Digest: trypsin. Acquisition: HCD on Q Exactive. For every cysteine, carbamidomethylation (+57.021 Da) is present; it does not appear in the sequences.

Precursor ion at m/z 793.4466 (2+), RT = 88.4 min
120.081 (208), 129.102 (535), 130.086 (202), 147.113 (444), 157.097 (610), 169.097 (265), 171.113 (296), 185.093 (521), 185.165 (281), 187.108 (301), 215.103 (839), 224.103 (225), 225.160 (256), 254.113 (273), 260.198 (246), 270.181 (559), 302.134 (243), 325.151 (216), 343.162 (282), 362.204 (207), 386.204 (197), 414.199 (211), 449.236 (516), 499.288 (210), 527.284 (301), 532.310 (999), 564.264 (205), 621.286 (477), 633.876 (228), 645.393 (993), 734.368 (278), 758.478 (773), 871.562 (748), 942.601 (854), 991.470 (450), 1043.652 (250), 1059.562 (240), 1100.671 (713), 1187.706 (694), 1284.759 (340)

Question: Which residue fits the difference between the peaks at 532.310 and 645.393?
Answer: The distance between the peaks is 113.083, which fits the residue mass of leucine or isoleucine (L/I), 113.084.

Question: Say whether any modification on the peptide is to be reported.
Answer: No, none to report.

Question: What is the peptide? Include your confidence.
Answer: VDSPSGTALLLGNTIK
Est. probability: 99%

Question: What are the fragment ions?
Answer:
147.113	y1+
260.198	y2+
532.310	y5+
645.393	y6+
758.478	y7+
871.562	y8+
942.601	y9+
1043.652	y10+
1100.671	y11+
1187.706	y12+
1284.759	y13+
215.103	b2+
302.134	b3+
129.102	y1-H2O+
130.086	y1-NH3+
633.876	y13-H2O++
187.108	a2+
157.097	int SP-CO
171.113	int LG
185.093	int SP
343.162	int PSGT
386.204	int LGNT
414.199	int PSGTA
527.284	int PSGTAL